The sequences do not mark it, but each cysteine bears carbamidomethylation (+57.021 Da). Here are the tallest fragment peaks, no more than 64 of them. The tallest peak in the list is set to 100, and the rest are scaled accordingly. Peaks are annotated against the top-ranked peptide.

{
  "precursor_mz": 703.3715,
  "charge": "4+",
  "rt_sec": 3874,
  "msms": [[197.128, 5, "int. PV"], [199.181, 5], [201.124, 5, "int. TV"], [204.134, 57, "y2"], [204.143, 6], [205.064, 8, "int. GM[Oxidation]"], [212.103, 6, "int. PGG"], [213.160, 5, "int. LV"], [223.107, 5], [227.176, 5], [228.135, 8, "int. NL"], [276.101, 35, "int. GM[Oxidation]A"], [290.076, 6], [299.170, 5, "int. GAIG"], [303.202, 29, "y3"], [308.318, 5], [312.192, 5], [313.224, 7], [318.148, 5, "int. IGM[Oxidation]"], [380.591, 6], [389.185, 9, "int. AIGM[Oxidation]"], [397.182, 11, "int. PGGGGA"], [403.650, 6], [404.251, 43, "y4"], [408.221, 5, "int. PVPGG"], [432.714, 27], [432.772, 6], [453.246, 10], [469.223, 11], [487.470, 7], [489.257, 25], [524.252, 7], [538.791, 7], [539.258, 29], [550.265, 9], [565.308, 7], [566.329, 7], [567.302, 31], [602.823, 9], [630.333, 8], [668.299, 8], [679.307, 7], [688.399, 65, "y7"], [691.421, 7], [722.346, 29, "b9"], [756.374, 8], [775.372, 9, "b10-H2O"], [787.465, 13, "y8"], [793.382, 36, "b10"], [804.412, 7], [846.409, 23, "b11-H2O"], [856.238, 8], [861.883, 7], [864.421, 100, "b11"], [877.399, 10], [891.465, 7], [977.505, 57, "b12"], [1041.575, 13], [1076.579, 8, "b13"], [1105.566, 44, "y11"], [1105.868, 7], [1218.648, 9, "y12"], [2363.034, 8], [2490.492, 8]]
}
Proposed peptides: {"EPVPGGGGAAALVGAIGM[Oxidation]ALGNM[Oxidation]VGNLTVGK": 0.90}
Mods: oxidation on M18 and oxidation on M23; Formula: C120H204N34O39S2; Precursor mass error: +3.6 ppm; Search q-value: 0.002; From protein: Methenyltetrahydrofolate cyclohydrolase (TEPIRE1_0602, U4QC37); Protein's organism: Tepidanaerobacter acetatoxydans; Precursor neutral mass: 2809.457 Da; Residues the ladder does not order: E1-A9, G14-A19, G21-M23, G25-L27, G30-K31

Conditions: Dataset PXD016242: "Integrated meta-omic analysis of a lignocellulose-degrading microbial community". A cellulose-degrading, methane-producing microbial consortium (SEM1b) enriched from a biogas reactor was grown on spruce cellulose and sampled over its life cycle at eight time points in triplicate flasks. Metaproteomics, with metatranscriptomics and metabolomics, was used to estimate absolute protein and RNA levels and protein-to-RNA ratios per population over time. Cells separated from substrate by centrifugation, bead-beating lysis, SDS-PAGE with each lane cut into 16 slices, in-gel trypsin digestion, C18 desalting; nanoLC-MS/MS on Q Exactive, 90 min gradient, data-dependent top-10, label-free quantification. Sample details: organism: SEM1b microbial consortium (Ruminiclostridium thermocellum, Coprothermobacter proteolyticus, Methanothermobacter thermautotrophicus and others); material: cells from culture; medium: spruce cellulose medium; time: 13 h. The digesting enzyme was trypsin. Which instrument and fragmentation? Q Exactive and HCD.